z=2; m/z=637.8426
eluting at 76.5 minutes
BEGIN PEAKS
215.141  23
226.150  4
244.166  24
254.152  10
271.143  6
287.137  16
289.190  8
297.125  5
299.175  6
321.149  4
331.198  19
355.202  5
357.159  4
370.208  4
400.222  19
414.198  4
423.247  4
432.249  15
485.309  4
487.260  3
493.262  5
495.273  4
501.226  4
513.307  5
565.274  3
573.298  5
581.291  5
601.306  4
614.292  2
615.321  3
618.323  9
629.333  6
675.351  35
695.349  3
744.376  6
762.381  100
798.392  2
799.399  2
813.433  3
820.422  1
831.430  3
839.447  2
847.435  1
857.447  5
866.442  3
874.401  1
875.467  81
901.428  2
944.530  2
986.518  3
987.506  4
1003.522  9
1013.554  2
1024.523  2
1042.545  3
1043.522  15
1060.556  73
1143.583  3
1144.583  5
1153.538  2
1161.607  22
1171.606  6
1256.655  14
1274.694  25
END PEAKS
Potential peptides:
1. LTGQLSGWTSPK | 99%
Mods: none | Theoretical neutral mass: 1273.6667 Da | Bonds covered: 10 of 11 | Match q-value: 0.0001 | Observed mass: 1273.671 Da
Peak labels: 215.141 [b2+] | 244.166 [y2+] | 254.152 [b3-H2O+] | 287.137 [int. TGQ] | 299.175 [int. GQL] | 331.198 [y3+] | 400.222 [b4+] | 432.249 [y4+] | 485.309 [a5+] | 493.262 [y9-H2O++] | 513.307 [b5+] | 581.291 [y11++] | 601.306 [y5-NH3+] | 618.323 [y5+] | 629.333 [precursor-NH3++] | 675.351 [y6+] | 744.376 [y7-H2O+] | 762.381 [y7+] | 857.447 [y8-H2O+] | 875.467 [y8+] | 986.518 [y9-NH3+] | 1003.522 [y9+] | 1042.545 [y10-H2O+] | 1043.522 [y10-NH3+] | 1060.556 [y10+] | 1143.583 [y11-H2O+] | 1144.583 [y11-NH3+] | 1161.607 [y11+]

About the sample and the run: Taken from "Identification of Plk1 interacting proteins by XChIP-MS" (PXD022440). The sample was taken from Xenopus laevis. The sample: material: chromatin immunoprecipitate from sperm nuclei replicated in egg extract; extract: formaldehyde cross-linked chromatin immunoprecipitation, in-gel tryptic digest. Digested with trypsin. Instrument | TripleTOF 4600.